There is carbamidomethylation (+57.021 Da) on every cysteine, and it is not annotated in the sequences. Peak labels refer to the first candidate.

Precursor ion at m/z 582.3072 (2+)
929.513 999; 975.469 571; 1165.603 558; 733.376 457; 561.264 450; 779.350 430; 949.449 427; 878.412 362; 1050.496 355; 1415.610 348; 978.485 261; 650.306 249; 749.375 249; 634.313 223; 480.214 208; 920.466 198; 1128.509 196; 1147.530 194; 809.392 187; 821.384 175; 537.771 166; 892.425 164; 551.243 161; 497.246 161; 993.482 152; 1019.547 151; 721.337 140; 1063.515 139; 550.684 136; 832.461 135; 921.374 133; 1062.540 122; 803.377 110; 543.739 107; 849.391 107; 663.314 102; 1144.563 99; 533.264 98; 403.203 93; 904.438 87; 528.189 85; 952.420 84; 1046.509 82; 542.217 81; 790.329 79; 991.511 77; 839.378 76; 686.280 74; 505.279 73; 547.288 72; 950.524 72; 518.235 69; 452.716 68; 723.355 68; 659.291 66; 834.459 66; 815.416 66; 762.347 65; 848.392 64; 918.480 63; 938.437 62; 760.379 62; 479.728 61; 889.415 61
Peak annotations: 505.28: y4 | 634.31: y5 | 733.38: y6 | 760.38: b7 | 815.42: y7-NH3 | 832.46: y7 | 929.51: y8
Assignment: AYPVVETTQR
Assignment confidence: confident, 99%
Theoretical neutral mass: 1162.5982 Da | Mass error: +1.4 ppm | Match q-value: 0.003 | Measured neutral mass: 1162.600 Da

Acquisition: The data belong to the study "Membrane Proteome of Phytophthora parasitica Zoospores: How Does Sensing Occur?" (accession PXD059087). The sample is from Phytophthora nicotianae. Sample details: material: zoospore flagella membrane fraction; time: zoospore stage; medium: V8 liquid medium, then 2% water agar for 7 days, zoospores released in water; extract: membrane-enriched (Mem-PER), SDS-PAGE gel band in-gel tryptic digest. Enzymatic digestion was performed using trypsin. Instrument for these spectra: timsTOF Pro.